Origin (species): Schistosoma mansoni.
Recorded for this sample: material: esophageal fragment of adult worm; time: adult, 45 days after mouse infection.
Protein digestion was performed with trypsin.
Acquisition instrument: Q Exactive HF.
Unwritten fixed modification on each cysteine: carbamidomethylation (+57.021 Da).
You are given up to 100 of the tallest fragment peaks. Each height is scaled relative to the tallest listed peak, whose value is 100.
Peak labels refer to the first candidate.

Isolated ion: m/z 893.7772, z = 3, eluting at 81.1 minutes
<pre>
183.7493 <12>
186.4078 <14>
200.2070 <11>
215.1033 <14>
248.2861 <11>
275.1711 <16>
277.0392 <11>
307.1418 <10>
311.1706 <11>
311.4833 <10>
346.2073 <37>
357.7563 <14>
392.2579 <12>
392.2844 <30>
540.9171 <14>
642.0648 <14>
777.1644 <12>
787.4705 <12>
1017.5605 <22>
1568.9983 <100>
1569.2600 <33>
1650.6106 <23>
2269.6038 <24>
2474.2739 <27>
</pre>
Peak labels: b2 215.1033; y3 275.1711; y4 346.2073; y8 787.4705; y10 1017.5605
Peptide call: VDLTYDYEHLGDQLETLQSLAAGK
Conf.: 0.60